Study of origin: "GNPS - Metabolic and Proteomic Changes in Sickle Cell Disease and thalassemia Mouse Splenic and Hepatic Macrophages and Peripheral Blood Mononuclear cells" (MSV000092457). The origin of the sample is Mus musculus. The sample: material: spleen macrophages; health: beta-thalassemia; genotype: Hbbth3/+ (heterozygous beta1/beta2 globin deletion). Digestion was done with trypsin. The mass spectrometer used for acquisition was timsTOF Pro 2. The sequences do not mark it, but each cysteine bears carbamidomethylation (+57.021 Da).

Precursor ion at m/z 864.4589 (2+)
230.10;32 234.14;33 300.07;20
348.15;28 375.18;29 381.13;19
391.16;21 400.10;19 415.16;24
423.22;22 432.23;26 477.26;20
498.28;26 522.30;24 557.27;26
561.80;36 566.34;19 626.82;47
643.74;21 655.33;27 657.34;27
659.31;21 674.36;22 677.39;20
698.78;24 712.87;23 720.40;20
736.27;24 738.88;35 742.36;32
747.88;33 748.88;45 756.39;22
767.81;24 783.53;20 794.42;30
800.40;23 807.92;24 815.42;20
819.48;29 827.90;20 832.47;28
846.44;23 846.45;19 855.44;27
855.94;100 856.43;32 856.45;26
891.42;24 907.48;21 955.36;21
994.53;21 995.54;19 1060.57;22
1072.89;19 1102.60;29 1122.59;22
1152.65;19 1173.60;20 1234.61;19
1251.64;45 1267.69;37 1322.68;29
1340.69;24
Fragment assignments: 234.14: y2 | 477.26: y5 | 1234.61: y12 | 794.42: b7 | 994.53: b9 | 1122.59: b10 | 561.80: b10²⁺ | 1251.64: b11 | 1322.68: b12 | 747.88: b14²⁺ | 432.23: b8-H2O²⁺ | 738.88: b14-H2O²⁺ | 855.44: parent-H2O²⁺ | 855.94: parent-NH3²⁺
Proposed sequence: RLHSAQTSIQEATASK
Est. probability: 0.90
Not ruled out: -
PTMs: none
Calculated mass: 1726.8962 Da
Precursor error: +4.1 ppm
Bonds covered: 7 of 15
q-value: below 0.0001
Organism: Mus musculus
Stretches of unproven order: R1-S4, A5-T7, S8-I9, T13-A14, S15-K16